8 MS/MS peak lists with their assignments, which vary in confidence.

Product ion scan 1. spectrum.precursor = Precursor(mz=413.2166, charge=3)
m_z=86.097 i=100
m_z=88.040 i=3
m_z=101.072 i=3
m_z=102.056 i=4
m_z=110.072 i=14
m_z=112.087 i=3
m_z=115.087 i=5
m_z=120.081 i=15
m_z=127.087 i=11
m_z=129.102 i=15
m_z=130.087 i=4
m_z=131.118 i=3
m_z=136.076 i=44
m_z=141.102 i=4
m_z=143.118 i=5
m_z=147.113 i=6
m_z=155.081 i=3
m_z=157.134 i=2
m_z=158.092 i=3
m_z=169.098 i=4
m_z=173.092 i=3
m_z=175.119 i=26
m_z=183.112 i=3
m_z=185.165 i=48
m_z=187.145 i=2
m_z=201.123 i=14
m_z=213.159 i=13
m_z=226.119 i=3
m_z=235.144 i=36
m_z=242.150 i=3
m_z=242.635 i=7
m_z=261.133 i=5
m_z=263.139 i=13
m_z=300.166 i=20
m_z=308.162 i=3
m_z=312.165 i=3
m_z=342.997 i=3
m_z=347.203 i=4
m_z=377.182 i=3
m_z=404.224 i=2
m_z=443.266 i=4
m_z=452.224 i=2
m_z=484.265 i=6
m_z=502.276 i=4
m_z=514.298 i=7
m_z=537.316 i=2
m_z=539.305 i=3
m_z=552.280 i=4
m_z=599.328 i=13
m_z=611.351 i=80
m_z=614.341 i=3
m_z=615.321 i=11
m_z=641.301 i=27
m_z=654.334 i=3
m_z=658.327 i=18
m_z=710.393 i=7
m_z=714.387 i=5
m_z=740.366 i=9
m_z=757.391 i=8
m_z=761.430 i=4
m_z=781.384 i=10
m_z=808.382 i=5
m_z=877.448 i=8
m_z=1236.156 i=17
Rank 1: unknown

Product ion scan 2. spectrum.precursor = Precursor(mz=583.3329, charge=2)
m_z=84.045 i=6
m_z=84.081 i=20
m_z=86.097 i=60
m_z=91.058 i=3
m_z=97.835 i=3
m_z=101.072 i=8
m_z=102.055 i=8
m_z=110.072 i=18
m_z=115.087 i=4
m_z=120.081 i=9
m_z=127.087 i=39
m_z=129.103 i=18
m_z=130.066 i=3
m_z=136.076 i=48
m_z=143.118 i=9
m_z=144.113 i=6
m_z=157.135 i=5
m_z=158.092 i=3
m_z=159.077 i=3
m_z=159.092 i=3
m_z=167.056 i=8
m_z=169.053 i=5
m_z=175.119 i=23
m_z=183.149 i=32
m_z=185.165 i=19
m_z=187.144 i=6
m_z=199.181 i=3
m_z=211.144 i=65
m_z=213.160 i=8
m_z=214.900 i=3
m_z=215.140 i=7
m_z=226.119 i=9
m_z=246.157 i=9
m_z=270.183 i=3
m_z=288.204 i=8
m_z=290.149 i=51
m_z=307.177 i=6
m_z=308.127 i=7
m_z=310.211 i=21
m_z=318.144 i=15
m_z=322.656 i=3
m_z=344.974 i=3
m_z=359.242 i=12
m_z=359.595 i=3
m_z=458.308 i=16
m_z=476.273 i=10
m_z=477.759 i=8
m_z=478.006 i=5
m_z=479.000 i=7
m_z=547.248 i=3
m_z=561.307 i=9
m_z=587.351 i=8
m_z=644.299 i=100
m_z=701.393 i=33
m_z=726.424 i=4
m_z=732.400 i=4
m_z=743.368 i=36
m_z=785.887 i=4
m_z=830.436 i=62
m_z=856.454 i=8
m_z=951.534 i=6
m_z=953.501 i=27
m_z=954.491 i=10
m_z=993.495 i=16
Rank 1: IVPIVPDE[Carbamidomethyl]AR [40%]; or IVPIVPD[Carbamidomethyl]EAR [30%]
The site of the modification is ambiguous.
Annotated peaks (first sequence): y1 +R 175.119 | y2 +A 246.157 | y4 +DE[Carbamidomethyl] 547.248 | y5 +P 644.299 | y5++ 322.656 | y6 +V 743.368 | y7 +I 856.454 | y8 +P 953.501 | b2 +IV 213.160 | b3 +P 310.211 | y1-NH3 158.092 | a2 185.165 | imm(L/I) 86.097

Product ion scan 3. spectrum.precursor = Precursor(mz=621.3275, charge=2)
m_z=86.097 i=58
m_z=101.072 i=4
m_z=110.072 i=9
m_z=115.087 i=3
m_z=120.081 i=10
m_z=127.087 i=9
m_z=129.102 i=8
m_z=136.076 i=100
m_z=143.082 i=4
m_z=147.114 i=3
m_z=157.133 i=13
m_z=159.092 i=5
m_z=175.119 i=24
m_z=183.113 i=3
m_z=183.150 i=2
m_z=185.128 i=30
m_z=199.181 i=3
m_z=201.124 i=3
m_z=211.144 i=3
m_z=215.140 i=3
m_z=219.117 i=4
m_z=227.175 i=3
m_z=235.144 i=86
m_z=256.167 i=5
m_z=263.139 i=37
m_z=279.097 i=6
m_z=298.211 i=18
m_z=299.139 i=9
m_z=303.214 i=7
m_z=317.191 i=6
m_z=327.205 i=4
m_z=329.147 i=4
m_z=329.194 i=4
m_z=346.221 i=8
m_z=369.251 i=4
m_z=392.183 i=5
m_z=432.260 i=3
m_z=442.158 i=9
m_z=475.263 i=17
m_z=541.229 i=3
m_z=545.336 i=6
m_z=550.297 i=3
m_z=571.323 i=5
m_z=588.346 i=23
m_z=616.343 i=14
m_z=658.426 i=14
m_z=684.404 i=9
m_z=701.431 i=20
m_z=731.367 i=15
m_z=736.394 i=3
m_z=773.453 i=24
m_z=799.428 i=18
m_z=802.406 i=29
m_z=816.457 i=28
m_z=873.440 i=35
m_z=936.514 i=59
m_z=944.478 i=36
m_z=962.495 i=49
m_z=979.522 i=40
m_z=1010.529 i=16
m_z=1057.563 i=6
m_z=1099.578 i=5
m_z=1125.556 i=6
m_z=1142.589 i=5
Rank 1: VYYDLLEK[Carbamyl]R [90%]
Theoretical neutral mass: 1240.6452 Da
Backbone bonds with an ion: 8 of 8
Annotated peaks: y1 +R 175.119 | y2 +K[Carbamyl] 346.221 | y3 +E 475.263 | y4 +L 588.346 | y5 +L 701.431 | y6 +D 816.457 | y7 +Y 979.522 | y8 +Y 1142.589 | b2 +VY 263.139 | b4 +YD 541.229 | y2-NH3 329.194 | y4-NH3 571.323 | y5-NH3 684.404 | y6-NH3 799.428 | y7-NH3 962.495 | y8-NH3 1125.556 | a2 235.144 | int LL-CO 199.181 | int LL 227.175 | int YD 279.097 | int YDL 392.183 | int YYD 442.158 | imm(L/I) 86.097 | imm(Y) 136.076

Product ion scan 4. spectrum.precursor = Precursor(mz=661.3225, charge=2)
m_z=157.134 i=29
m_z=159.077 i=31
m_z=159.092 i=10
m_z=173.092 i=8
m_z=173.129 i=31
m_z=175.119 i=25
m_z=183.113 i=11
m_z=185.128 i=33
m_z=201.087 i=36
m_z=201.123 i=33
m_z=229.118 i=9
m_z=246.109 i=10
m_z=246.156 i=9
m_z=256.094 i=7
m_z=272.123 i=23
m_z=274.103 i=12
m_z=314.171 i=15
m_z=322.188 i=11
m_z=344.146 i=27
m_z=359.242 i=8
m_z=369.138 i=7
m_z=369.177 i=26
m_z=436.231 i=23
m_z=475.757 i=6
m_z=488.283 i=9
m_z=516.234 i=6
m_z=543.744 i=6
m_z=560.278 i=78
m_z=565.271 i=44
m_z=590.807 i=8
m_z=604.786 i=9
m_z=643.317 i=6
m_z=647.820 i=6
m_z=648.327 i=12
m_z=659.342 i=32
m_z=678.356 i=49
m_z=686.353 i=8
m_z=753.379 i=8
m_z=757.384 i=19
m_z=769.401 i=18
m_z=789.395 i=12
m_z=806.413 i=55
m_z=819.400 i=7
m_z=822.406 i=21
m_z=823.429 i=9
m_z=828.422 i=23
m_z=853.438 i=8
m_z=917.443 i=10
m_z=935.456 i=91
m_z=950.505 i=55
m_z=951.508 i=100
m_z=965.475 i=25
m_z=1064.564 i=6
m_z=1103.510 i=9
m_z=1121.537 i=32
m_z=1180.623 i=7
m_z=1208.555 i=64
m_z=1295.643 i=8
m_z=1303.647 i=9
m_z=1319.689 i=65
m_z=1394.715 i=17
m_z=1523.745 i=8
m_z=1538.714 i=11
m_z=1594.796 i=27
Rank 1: ISE[Carbamidomethyl]EQLENFR [75%]
Annotated peaks: y1 +R 175.119 | y2 +F 322.188 | y3 +N 436.231 | y4 +E 565.271 | y5 +L 678.356 | y6 +Q 806.413 | y7 +E 935.456 | y8 +E[Carbamidomethyl] 1121.537 | y9 +S 1208.555 | y9++ 604.786 | b2 +IS 201.123 | b4 +E[Carbamidomethyl]E 516.234 | b6 +QL 757.384 | y6-NH3 789.395 | y7-H2O 917.443 | y8-H2O 1103.510 | b2-H2O 183.113 | b3-H2O 369.177 | a2 173.129

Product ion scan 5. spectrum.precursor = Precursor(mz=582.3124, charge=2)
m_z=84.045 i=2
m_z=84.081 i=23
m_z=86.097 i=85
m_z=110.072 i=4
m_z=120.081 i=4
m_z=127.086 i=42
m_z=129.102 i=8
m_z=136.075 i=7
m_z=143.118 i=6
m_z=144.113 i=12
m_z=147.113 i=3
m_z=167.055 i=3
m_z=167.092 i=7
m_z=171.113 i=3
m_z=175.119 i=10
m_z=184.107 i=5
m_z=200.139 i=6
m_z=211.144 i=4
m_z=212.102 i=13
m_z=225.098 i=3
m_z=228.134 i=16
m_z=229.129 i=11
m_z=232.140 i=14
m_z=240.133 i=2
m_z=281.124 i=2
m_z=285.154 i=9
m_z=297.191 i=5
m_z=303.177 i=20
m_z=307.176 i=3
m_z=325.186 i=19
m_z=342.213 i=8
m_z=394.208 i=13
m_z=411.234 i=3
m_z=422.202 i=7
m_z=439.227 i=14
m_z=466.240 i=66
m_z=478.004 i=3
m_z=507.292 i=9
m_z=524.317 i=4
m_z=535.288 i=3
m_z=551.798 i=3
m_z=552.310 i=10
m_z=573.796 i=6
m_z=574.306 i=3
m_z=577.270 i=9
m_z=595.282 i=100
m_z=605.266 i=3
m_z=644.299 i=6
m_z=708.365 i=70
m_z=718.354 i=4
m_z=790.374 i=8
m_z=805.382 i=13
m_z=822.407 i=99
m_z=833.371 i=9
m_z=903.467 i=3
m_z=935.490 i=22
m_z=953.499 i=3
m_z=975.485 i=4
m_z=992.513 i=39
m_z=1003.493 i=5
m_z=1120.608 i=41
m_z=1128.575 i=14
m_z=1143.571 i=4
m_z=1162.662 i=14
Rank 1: K[Carbamyl]GLNLEYAGR [85%]
Theoretical neutral mass: 1162.6095 Da
Backbone bonds with an ion: 9 of 9
Annotated peaks: y1 +R 175.119 | y2 +G 232.140 | y3 +A 303.177 | y4 +Y 466.240 | y5 +E 595.282 | y6 +L 708.365 | y7 +N 822.407 | y8 +L 935.490 | y9 +G 992.513 | b2 +K[Carbamyl]G 229.129 | b3 +L 342.213 | y5-H2O 577.270 | y7-NH3 805.382 | y9-NH3 975.485 | b2-NH3 212.102 | b3-NH3 325.186 | b4-NH3 439.227 | b5-NH3 552.310 | a1 144.113 | prec-NH3++ 573.796 | int GL-CO 143.118 | int GL 171.113 | int LN-CO 200.139 | int LN 228.134 | int GLN 285.154 | imm(E-H2O) 84.045 | imm(L/I) 86.097 | imm(Y) 136.075

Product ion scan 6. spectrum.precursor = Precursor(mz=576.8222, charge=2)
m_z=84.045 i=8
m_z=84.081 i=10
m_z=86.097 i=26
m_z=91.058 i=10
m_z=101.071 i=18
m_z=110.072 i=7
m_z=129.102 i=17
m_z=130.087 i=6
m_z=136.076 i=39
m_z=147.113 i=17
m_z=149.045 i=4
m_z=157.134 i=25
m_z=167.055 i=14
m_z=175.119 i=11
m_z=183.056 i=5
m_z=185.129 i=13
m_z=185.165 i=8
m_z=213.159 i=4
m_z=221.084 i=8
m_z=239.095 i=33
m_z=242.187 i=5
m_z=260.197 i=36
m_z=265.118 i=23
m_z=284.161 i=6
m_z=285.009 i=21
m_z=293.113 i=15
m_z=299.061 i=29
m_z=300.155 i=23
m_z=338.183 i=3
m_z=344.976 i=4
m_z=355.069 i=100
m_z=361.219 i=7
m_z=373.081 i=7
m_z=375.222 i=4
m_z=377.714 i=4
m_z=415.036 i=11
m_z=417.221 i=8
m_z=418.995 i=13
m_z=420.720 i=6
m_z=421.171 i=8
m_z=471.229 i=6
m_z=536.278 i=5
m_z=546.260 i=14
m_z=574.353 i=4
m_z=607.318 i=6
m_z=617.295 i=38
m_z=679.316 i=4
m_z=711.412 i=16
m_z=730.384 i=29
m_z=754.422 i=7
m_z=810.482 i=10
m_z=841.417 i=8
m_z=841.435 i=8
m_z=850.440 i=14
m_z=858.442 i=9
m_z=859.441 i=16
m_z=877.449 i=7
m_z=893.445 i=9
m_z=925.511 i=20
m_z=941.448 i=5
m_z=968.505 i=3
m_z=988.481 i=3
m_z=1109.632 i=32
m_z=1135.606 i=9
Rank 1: ALDVHAK[Carbamyl]DLK [90%]
Theoretical neutral mass: 1151.6299 Da
Backbone bonds with an ion: 8 of 9
Protein's organism: Pseudomonas aeruginosa
Annotated peaks: y1 +K 147.113 | y2 +L 260.197 | y3 +D 375.222 | y6 +HAK[Carbamyl] 754.422 | y6++ 377.714 | y8 +DV 968.505 | b2 +AL 185.129 | b3 +D 300.155 | b5 +VH 536.278 | b6 +A 607.318 | b8 +K[Carbamyl]D 893.445 | y1-H2O 129.102 | y1-NH3 130.087 | y2-H2O 242.187 | a2 157.134 | imm(K-NH3) 84.081 | imm(L/I) 86.097 | imm(H) 110.072

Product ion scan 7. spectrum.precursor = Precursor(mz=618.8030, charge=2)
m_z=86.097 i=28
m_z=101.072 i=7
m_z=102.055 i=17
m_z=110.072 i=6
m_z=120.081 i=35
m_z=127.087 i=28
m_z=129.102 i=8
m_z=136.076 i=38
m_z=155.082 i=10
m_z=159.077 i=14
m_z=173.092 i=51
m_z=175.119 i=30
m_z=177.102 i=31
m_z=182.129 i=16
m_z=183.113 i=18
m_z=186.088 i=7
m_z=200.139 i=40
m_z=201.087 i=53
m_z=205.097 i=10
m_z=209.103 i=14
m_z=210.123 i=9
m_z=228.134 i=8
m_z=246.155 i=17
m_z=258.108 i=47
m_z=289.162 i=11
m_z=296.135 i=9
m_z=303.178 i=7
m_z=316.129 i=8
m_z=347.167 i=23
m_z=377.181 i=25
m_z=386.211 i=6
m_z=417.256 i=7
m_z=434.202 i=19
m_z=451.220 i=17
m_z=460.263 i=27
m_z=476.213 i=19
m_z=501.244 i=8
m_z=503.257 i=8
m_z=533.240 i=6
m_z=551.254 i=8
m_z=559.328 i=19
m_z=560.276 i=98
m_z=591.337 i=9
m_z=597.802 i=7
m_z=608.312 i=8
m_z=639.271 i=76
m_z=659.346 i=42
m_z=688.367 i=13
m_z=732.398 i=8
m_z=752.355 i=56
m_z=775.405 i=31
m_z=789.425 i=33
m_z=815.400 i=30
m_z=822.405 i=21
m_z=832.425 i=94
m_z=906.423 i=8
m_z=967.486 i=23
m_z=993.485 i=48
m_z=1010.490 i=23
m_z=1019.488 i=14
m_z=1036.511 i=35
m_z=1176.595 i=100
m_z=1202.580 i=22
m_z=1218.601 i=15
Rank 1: AEGFGSEVK[Carbamyl]NR [90%]
Theoretical neutral mass: 1235.5895 Da
Backbone bonds with an ion: 9 of 10
Protein's organism: Pseudomonas aeruginosa
Annotated peaks: y1 +R 175.119 | y2 +N 289.162 | y3 +K[Carbamyl] 460.263 | y4 +V 559.328 | y5 +E 688.367 | y6 +S 775.405 | y7 +G 832.425 | y9 +GF 1036.511 | b2 +AE 201.087 | b3 +G 258.108 | y7-NH3 815.400 | y9-NH3 1019.488 | a2 173.092 | imm(E) 102.055 | imm(F) 120.081

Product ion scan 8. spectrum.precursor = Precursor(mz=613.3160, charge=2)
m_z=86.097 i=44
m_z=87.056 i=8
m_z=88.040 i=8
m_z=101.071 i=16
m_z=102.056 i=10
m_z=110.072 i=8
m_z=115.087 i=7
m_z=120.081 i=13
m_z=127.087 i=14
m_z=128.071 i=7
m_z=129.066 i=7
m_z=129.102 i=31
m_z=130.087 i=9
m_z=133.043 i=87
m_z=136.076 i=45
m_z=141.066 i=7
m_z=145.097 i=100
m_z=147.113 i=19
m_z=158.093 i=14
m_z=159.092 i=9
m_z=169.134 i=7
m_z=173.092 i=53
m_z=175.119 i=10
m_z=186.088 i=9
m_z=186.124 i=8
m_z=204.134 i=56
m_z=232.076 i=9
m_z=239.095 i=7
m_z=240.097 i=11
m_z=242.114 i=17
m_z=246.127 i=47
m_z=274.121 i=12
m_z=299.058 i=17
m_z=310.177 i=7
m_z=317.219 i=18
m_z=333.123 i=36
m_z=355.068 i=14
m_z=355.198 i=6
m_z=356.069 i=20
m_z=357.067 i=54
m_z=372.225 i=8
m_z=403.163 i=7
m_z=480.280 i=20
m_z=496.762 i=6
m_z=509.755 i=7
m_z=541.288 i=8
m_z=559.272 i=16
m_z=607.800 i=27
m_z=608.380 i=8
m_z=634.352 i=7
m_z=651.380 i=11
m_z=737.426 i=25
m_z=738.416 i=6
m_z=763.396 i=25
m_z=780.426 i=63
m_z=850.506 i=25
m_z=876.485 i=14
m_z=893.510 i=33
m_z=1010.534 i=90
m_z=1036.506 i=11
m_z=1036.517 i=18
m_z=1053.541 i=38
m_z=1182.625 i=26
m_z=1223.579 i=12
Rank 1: TAC[Carbamidomethyl]IEK[Carbamyl]YIGK [90%]
Theoretical neutral mass: 1224.6173 Da
Backbone bonds with an ion: 8 of 9
Protein's organism: Pseudomonas aeruginosa
Annotated peaks: y1 +K 147.113 | y2 +G 204.134 | y3 +I 317.219 | y4 +Y 480.280 | y5 +K[Carbamyl] 651.380 | y6 +E 780.426 | y7 +I 893.510 | y8 +C[Carbamidomethyl] 1053.541 | b2 +TA 173.092 | b3 +C[Carbamidomethyl] 333.123 | y1-H2O 129.102 | y1-NH3 130.087 | y2-H2O 186.124 | y5-NH3 634.352 | y6-NH3 763.396 | y7-NH3 876.485 | y8-NH3 1036.517 | a2 145.097 | int AC[Carbamidomethyl] 232.076 | int C[Carbamidomethyl]I-CO 246.127 | int C[Carbamidomethyl]I 274.121 | int C[Carbamidomethyl]IE 403.163 | imm(L/I) 86.097 | imm(E) 102.056 | imm(C(cam)) 133.043 | imm(Y) 136.076

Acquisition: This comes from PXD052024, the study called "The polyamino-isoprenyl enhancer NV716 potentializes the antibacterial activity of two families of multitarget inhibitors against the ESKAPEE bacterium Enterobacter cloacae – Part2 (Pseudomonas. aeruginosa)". Taxon: Pseudomonas aeruginosa BWHPSA046. Proteins were cut into peptides with trypsin. Analysis was carried out on Q Exactive Plus. Where isotope peaks gave a fragment's charge, it was converted to its singly charged m/z.